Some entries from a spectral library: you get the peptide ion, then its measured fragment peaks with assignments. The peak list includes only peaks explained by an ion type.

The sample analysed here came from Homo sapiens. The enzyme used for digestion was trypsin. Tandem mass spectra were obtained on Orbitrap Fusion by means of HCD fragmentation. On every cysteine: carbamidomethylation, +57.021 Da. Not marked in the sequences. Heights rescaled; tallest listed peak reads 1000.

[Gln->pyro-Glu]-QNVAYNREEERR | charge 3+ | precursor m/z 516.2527
166.1143 <372> y2++
175.1197 <755> y1
226.0826 <158> b2
230.6359 <439> y3++
295.1576 <149> y4++
297.1571 <288> a3
325.1524 <323> b3
408.2039 <148> y9+++
441.2284 <154> y10+++
486.2398 <216> y7-NH3++
510.2496 <635> precursor-H2O+++
510.5796 <1000> precursor-NH3+++
567.7704 <570> y8-NH3++
576.2839 <473> y8++
602.8008 <145> y9-H2O++
603.2899 <677> y9-NH3++
611.8043 <843> y9++
652.8283 <200> y10-NH3++
661.3376 <273> y10++
686.8245 <169> b11++
1087.4852 <178> b9
Reliability: very high

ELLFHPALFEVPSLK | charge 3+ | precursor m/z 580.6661
120.0814 <869> imm F
129.1031 <175> y1-H2O
147.1132 <146> y1
197.1294 <275> VP internal
201.1245 <87> SL internal
215.1396 <513> a2
222.6456 <124> y4++
243.1354 <96> b2
249.1245 <78> FE-CO internal
260.1988 <120> y2
277.1210 <132> FE internal
285.1360 <221> FH internal
347.2307 <83> y3
398.2208 <207> LFH internal
444.2840 <1000> y4
543.3526 <320> y5
610.3458 <87> y11-H2O++
619.3517 <109> y11++
622.3351 <305> b5-H2O
654.3864 <85> y6-H2O
672.3932 <371> y6
790.4264 <448> b7-H2O
819.4612 <308> y7
903.5125 <441> b8-H2O
932.5442 <76> y8
1050.5800 <142> b9-H2O
1100.6393 <426> y10
1179.6237 <153> b10-H2O
Reliability: very high

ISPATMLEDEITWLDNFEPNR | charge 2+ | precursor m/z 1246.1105
175.1197 <95> y1
252.1358 <154> PAT-H2O internal
270.1466 <197> PAT internal
386.2158 <602> y3
401.1854 <145> PATM internal
488.2173 <81> NFEP internal
514.2713 <143> PATML internal
515.2614 <213> y4
583.2914 <165> b6-H2O
601.3052 <208> b6
643.3152 <130> PATMLE internal
662.3278 <109> y5
714.3899 <93> b7
776.3719 <479> y6
891.3992 <488> y7
1004.4838 <521> y8
1069.4938 <72> b10-H2O
1087.5026 <174> b10
1137.5317 <116> y19-NH3++
1190.5645 <578> y9
1291.6129 <1000> y10
1404.6984 <385> y11
1515.7363 <74> y12-H2O
1533.7428 <269> y12
1648.7690 <510> y13
1777.8182 <649> y14
1890.9056 <469> y15
2021.9453 <235> y16
2122.9863 <154> y17
Reliability: high

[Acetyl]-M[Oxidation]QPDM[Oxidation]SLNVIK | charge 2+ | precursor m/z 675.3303
101.0717 <521> imm Q
129.1031 <145> y1-H2O
130.0871 <105> y1-NH3
147.1132 <323> y1
162.0588 <81> a1
190.0540 <1000> b1
254.1139 <76> b2-CH4SO
260.1987 <220> y2
318.1134 <135> b2
359.2668 <66> y3
360.1245 <66> PDM[Oxidation] internal
473.3101 <125> y4
484.7770 <62> y9-CH4SO++
516.7761 <322> y9++
571.8000 <348> y10-H2O++
586.3954 <63> y5
673.4287 <157> y6
871.4885 <62> y8-CH4SO
935.4901 <102> y8
968.5438 <453> y9-CH4SO
1032.5424 <579> y9
1143.5790 <134> y10-NH3
Reliability: very high